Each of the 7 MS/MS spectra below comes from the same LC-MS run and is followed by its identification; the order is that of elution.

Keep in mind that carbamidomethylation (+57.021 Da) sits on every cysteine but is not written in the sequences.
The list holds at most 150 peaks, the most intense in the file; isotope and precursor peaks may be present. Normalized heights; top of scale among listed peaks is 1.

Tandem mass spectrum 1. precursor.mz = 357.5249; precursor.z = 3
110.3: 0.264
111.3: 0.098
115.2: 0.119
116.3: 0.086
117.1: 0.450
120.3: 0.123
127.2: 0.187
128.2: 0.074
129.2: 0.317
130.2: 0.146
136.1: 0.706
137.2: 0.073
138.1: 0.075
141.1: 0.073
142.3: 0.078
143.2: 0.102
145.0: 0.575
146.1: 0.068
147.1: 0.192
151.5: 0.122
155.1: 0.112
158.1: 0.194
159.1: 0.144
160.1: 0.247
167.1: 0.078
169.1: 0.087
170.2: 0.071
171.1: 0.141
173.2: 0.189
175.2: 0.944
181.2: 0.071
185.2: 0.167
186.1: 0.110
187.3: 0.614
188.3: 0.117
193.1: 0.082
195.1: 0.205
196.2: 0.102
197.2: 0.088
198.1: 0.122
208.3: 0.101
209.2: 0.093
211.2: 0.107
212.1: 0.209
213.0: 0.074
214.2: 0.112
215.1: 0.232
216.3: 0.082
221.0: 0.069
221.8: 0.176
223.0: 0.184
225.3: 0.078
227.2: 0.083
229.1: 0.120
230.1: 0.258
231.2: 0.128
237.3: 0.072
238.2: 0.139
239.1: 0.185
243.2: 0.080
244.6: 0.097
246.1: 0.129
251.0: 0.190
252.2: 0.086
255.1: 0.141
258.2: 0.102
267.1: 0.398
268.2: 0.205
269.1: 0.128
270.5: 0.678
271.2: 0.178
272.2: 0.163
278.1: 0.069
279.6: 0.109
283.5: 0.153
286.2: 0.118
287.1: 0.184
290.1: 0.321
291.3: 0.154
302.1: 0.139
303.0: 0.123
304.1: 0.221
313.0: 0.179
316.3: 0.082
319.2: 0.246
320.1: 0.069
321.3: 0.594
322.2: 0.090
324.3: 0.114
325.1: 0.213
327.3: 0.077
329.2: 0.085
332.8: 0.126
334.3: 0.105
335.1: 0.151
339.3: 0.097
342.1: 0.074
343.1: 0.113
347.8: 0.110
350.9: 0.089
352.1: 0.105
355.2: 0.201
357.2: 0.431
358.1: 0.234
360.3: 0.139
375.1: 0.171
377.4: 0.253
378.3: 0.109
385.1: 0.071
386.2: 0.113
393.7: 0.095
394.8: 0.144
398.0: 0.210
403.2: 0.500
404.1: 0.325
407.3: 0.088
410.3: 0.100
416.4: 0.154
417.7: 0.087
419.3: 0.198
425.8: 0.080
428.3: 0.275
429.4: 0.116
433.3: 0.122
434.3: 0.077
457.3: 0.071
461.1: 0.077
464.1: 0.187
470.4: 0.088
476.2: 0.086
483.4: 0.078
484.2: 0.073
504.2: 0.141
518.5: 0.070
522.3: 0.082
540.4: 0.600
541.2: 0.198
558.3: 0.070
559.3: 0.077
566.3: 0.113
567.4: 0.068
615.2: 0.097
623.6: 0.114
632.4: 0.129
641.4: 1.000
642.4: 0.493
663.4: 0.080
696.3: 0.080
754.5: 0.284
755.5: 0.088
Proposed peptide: SGATLTHIDR
P(correct): 0.99
Competing matches: nothing close
Calculated mass: 1069.5516 Da | Explained intensity: 25% | Bonds covered: 8 of 9 | Taxon: Methylorubrum extorquens
Matched peaks:
ion	m/z
y5	641.4
y1	175.2
y4	540.4
y5²⁺	321.3
b2	145.0
y3	403.2
y5 13C	642.4
a2	117.1
y2	290.1
y6	754.5
y7²⁺	428.3
y4 13C	541.2
b3-H2O	198.1
y6 13C	755.5

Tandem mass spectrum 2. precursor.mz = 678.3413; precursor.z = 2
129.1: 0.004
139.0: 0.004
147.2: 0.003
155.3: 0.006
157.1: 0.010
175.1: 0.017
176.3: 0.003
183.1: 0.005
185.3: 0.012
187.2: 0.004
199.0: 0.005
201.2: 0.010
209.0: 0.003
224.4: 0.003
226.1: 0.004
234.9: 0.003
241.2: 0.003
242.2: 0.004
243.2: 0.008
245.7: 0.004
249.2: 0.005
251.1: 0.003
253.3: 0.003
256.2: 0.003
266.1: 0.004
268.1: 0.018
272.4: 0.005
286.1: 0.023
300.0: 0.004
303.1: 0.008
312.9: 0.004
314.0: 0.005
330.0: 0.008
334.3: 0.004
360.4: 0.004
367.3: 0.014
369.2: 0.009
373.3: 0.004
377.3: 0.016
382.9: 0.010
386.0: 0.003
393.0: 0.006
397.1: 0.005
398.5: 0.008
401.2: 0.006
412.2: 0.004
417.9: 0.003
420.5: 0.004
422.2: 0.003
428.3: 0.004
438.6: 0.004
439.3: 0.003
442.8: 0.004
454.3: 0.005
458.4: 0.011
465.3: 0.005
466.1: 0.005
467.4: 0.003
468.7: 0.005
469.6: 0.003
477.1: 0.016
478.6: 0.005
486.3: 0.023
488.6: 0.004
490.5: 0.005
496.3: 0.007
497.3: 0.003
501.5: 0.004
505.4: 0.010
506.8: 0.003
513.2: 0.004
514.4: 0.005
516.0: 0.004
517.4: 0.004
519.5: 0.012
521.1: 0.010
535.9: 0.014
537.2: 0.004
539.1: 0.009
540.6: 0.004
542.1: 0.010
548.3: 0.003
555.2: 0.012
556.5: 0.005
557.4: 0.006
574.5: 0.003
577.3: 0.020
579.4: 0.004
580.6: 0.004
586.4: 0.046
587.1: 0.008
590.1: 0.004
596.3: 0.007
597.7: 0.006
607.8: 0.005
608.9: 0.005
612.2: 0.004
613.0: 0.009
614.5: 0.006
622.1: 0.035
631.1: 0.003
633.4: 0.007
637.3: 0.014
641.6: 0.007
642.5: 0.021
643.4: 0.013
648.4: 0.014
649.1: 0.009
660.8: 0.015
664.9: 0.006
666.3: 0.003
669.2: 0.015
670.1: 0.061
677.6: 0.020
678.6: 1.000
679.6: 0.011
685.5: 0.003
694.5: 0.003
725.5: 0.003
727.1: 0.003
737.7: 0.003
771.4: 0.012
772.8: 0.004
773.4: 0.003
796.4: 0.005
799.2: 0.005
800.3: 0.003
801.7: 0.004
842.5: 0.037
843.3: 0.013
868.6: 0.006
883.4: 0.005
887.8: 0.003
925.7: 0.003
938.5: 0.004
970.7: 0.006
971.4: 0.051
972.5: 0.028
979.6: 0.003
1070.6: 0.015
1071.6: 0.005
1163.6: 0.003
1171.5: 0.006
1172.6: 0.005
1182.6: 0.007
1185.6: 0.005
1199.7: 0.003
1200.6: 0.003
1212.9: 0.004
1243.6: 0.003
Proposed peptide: IATVEAEHQAMR
P(correct): 0.99
Competing matches: nothing close
Calculated mass: 1354.6663 Da | Explained intensity: 19% | Bonds covered: 10 of 11
Matched peaks:
ion	m/z
y8	971.4
y10²⁺	586.4
y7	842.5
y11²⁺	622.1
y8 13C	972.5
b3	286.1
y5	642.5
b3-H2O	268.1
y1	175.1
y3	377.3
y9	1070.6
b4-H2O	367.3
y9²⁺	535.9
y7 13C	843.3
b2	185.3
y6	771.4
y4	505.4
b5-H2O	496.3
y10	1171.5
b5	514.4
y9 13C	1071.6
y10 13C	1172.6
b11-H2O	1163.6
b9	979.6

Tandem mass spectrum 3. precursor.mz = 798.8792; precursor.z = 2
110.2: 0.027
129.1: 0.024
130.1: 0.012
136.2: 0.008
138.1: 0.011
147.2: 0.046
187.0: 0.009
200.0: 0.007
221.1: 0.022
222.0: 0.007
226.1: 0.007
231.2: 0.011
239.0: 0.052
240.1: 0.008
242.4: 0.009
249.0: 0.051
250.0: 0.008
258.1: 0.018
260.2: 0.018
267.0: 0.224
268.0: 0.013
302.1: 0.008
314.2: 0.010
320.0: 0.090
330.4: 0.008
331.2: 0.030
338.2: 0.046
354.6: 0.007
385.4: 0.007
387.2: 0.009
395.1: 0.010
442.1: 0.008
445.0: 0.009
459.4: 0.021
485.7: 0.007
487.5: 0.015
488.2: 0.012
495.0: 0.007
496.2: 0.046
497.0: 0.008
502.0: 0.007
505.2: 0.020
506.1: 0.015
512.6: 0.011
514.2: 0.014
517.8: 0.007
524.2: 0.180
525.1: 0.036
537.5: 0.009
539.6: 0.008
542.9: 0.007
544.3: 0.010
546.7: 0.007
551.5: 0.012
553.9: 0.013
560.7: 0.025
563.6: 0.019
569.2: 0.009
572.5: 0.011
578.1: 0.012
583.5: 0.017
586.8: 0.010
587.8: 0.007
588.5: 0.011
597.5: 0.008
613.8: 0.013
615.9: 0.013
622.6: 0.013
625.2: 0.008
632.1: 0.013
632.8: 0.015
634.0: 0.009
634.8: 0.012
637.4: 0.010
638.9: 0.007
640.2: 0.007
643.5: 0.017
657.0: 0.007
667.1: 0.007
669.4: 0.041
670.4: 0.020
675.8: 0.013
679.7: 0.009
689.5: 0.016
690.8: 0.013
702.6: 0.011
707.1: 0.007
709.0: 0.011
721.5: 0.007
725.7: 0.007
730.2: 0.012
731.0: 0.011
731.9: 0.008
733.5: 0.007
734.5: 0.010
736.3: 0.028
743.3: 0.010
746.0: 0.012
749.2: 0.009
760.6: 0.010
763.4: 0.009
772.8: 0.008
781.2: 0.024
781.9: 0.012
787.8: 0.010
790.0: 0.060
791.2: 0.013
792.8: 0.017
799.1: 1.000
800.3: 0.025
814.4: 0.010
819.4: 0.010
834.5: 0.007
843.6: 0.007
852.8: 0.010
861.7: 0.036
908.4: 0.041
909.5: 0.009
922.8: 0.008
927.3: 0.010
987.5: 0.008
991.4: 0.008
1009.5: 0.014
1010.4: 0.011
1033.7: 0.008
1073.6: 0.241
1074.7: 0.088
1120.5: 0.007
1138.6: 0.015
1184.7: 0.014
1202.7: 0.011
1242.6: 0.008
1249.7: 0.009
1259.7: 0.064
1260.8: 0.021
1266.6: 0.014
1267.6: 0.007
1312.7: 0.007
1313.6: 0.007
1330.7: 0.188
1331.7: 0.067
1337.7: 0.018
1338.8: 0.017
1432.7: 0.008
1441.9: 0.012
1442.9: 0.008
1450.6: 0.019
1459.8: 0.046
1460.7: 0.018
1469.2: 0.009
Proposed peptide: HEAGEPDTATEQALK
P(correct): 0.99
Competing matches: nothing close
Calculated mass: 1595.7427 Da | Explained intensity: 47% | Bonds covered: 12 of 14
Matched peaks:
ion	m/z
y10	1073.6
b2	267.0
y13	1330.7
b5	524.2
y10 13C	1074.7
y13 13C	1331.7
y12	1259.7
p-H2O²⁺	790.0
a2	239.0
b2-H2O	249.0
a5	496.2
y14	1459.8
y1	147.2
b3	338.2
b13²⁺	669.4
b9	908.4
y8	861.7
b5 13C	525.1
y3	331.2
b7	736.3
y1-H2O	129.1
y4	459.4
y12 13C	1260.8
b10²⁺	505.2
y14 13C	1460.7
b13	1337.7
y2	260.2
b13 13C	1338.8
y6	689.5
b11	1138.6
b10	1009.5
y11-H2O	1184.7
b12	1266.6
b10 13C	1010.4
y5	588.5
y11	1202.7
b8-H2O	819.4
b4	395.1
y3-NH3	314.2
b9 13C	909.5
b14-H2O	1432.7
b10-H2O	991.4
y12-NH3	1242.6
y13-NH3	1313.6
y13-H2O	1312.7
b12 13C	1267.6

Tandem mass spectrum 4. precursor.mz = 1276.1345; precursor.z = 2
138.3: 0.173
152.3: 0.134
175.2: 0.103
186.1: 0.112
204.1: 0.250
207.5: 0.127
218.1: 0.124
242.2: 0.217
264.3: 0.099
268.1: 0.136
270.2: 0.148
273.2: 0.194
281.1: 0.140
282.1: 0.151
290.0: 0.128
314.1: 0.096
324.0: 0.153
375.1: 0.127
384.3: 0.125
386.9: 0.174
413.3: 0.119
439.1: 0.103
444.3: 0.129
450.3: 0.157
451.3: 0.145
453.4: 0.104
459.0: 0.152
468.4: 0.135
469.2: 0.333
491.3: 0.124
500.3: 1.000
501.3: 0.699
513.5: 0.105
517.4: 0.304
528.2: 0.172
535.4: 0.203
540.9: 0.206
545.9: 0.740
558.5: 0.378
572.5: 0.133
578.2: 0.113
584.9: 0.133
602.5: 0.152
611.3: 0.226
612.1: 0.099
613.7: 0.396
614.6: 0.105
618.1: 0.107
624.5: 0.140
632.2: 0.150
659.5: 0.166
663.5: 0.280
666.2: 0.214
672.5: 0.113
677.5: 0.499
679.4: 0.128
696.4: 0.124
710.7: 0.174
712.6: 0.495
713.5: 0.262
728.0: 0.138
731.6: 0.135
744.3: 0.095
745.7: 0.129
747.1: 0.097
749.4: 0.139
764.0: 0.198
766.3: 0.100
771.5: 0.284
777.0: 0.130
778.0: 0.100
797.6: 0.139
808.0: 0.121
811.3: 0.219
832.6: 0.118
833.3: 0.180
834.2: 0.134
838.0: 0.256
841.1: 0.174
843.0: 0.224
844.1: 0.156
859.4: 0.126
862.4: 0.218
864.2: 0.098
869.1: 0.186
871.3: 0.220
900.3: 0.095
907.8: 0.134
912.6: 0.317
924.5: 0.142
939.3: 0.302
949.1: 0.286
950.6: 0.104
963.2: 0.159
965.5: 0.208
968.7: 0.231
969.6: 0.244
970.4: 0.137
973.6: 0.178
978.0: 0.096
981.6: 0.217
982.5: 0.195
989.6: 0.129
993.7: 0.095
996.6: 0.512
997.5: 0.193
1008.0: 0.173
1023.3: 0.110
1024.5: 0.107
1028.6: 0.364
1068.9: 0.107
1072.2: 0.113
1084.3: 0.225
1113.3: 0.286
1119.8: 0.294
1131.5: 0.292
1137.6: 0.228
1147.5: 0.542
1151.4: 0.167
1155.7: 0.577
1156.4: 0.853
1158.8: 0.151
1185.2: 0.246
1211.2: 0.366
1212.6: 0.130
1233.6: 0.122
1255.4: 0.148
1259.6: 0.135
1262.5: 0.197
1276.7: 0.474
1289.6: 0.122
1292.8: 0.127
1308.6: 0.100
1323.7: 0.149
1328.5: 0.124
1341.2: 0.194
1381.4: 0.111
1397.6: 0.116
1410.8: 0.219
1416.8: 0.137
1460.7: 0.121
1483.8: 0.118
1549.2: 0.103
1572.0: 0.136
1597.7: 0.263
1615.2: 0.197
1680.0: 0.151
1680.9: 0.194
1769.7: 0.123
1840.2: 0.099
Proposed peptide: LQPTTTANQADEATQGPDVLPLDR
P(correct): 0.90
Competing matches: nothing close
Calculated mass: 2550.2562 Da | Explained intensity: 13% | Bonds covered: 8 of 23 | Taxon: Methylorubrum extorquens
Matched peaks:
ion	m/z
y4	500.3
y22²⁺	1155.7
y6	712.6
y5	613.7
y13	1410.8
y9	981.6
b2	242.2
y8	924.5
b6-H2O	624.5
b7-NH3	696.4
a5	513.5
y1	175.2
b18	1840.2

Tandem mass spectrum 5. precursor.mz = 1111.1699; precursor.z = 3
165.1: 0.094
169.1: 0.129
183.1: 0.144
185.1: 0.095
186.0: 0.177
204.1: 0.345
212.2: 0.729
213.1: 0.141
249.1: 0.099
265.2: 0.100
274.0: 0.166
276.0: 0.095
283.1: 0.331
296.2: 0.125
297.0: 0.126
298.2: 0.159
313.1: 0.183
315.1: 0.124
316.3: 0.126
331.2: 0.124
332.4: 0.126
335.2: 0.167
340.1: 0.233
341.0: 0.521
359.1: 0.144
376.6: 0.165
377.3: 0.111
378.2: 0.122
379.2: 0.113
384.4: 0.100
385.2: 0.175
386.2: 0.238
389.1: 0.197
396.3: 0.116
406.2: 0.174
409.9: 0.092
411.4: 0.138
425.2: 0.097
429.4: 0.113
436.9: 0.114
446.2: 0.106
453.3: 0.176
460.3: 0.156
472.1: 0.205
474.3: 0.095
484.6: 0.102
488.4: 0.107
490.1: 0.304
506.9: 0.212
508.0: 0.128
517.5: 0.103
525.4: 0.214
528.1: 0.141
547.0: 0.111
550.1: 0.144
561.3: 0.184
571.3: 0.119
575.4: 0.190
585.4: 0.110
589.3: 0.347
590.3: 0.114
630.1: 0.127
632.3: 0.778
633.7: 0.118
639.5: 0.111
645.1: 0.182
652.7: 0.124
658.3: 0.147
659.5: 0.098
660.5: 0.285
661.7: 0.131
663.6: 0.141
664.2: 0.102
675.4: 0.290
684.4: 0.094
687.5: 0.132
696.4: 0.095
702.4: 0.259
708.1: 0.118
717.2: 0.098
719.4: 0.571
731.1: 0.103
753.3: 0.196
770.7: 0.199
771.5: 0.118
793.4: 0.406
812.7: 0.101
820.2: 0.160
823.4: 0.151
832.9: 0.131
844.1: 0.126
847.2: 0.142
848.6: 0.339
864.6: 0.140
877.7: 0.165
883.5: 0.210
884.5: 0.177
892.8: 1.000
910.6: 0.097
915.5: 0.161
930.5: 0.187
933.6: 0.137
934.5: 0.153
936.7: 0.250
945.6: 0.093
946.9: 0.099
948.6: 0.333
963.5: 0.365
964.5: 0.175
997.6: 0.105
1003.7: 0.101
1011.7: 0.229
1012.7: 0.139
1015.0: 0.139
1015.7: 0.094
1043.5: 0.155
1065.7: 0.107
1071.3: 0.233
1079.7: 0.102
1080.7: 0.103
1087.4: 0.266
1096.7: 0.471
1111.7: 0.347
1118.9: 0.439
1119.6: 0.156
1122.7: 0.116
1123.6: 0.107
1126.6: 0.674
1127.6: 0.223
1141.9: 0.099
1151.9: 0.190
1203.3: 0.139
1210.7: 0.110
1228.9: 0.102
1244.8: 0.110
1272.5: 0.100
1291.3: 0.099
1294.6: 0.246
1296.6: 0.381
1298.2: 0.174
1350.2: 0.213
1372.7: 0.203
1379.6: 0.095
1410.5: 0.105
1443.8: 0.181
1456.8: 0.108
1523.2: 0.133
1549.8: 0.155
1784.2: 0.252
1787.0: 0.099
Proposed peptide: ICDTLVCAYPNAGLPNEFGLYDESPEAMGK
P(correct): 0.90
Competing matches: ICDTVLCAYPNAGLPNEFGLYDESPEAMGK (0.05)
These differ by one swap of neighbours.
Calculated mass: 3330.4883 Da | Explained intensity: 28% | Bonds covered: 18 of 29 | Taxon: Methylorubrum extorquens
Matched peaks (top candidate):
ion	m/z
y16²⁺	892.8
y6	632.3
y10	1126.6
y7	719.4
b9	1096.7
y21²⁺	1118.9
y12	1296.6
y9	963.5
y2	204.1
y8	848.6
b4	490.1
b6	702.4
y10 13C	1127.6
b3	389.1
y13	1443.8
y9 13C	964.5
y4	406.2
y3	335.2
b2	274.0
b15²⁺	823.4
b8	933.6
y15²⁺	844.1
b6-H2O	684.4

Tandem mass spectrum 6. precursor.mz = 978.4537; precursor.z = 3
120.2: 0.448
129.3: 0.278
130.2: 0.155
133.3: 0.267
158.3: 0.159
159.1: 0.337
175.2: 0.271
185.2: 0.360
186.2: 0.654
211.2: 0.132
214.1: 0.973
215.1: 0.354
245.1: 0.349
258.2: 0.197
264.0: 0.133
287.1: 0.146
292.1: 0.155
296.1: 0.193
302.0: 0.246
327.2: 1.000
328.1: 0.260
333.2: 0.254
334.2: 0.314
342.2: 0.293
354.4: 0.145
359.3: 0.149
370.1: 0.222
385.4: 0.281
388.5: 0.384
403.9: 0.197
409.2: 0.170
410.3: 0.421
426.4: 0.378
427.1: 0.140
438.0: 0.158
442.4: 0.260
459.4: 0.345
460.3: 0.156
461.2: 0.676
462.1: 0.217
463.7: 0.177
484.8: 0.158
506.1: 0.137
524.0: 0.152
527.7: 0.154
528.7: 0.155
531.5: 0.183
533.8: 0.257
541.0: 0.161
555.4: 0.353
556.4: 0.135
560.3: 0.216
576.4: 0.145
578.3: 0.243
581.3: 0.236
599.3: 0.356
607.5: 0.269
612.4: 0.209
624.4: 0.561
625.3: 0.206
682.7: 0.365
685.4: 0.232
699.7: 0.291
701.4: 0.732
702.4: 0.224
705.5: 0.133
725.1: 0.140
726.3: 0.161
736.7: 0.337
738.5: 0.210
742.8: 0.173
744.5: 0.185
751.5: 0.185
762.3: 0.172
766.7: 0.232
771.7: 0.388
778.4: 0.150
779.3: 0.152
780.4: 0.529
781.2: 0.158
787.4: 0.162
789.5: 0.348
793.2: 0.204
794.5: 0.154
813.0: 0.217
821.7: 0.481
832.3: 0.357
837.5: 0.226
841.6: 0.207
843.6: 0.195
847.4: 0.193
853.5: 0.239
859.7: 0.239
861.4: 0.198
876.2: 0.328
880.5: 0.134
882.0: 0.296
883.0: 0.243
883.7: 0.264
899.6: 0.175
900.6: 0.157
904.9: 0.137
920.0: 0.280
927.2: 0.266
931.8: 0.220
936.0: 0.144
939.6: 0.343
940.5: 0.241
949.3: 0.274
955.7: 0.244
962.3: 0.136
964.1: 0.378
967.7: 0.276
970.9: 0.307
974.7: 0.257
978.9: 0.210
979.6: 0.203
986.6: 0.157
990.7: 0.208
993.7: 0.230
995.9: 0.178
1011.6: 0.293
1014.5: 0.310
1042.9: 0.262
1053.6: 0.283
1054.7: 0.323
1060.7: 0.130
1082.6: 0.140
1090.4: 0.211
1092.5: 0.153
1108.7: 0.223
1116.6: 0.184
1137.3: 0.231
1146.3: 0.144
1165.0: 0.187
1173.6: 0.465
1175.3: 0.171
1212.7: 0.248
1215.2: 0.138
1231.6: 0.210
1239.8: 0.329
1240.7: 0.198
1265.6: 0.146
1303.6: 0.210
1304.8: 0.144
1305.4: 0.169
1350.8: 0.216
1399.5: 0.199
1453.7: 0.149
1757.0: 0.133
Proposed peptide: NVIVEFPSYDDALACWNSDLYQSAR
P(correct): 0.99
Competing matches: nothing close
Calculated mass: 2932.3338 Da | Explained intensity: 22% | Bonds covered: 13 of 24
Matched peaks:
ion	m/z
b3	327.2
b2	214.1
y4	461.2
a2	186.2
y5	624.4
imm F	120.2
b4	426.4
b5	555.4
y8	939.6
imm W	159.1
y10	1239.8
y9	1053.6
y1	175.2
y3	333.2
y8 13C	940.5
b6-NH3	685.4
y4 13C	462.1
y5 13C	625.3
y11	1399.5
y10 13C	1240.7
y19²⁺	1116.6
b5 13C	556.4

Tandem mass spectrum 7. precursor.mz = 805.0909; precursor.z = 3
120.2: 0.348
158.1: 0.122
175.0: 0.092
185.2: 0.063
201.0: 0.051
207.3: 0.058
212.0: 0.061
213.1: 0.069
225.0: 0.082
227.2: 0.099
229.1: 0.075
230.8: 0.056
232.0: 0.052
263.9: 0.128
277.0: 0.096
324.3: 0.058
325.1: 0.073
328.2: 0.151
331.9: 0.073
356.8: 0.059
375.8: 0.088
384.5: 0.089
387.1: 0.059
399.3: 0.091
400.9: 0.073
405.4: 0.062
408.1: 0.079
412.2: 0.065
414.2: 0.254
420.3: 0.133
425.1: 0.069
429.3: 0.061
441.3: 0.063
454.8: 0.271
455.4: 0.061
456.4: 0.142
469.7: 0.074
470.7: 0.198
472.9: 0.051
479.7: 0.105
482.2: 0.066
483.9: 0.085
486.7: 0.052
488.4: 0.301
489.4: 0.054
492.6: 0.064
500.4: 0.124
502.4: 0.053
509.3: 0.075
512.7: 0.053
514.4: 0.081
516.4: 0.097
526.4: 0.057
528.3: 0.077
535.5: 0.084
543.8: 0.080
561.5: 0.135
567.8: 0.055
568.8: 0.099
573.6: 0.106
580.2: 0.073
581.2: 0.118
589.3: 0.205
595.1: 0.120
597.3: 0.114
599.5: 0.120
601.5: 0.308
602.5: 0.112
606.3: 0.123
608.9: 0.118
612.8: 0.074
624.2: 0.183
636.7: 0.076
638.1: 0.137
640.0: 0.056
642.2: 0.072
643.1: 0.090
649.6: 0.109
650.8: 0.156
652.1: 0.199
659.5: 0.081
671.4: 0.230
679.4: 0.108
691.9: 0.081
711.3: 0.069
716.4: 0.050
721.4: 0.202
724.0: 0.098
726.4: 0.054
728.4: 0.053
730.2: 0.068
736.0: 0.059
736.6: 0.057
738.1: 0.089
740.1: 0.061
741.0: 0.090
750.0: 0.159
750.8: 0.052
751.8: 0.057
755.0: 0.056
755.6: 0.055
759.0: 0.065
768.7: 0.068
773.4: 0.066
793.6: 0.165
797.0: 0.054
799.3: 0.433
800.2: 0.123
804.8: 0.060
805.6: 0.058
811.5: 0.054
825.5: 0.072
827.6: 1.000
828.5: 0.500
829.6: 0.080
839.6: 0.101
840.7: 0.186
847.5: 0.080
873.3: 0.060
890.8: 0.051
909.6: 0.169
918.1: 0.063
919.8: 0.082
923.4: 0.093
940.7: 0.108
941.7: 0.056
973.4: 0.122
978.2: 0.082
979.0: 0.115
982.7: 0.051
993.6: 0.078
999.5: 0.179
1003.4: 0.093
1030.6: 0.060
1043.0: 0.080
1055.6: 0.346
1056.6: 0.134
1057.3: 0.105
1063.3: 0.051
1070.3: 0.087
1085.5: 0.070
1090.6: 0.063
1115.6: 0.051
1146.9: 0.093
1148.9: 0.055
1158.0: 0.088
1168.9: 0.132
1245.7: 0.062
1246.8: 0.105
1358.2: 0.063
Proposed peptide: QLGAEVVAACFVIDLPEIGGAQR
P(correct): 0.99
Competing matches: nothing close
Calculated mass: 2412.2471 Da | Explained intensity: 25% | Bonds covered: 8 of 22 | Taxon: Methylorubrum extorquens
Matched peaks:
ion	m/z
y8	827.6
y8 13C	828.5
p-H2O³⁺	799.3
imm F	120.2
y10	1055.6
y6	601.5
y5	488.4
b10	999.5
y10 13C	1056.6
y6 13C	602.5
y9	940.7
b9	839.6
b12	1245.7
y9 13C	941.7
y5 13C	489.4

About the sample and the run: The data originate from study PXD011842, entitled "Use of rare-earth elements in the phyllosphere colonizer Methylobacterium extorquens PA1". The sample was prepared from Methylorubrum extorquens PA1. Recorded for this sample: strain: PA1; material: bacterial cells. Cleavage enzyme: trypsin. The mass spectrometer used was Orbitrap Fusion, with HCD as the fragmentation method. Fragments were measured at unit resolution, so match them within 0.5 m/z.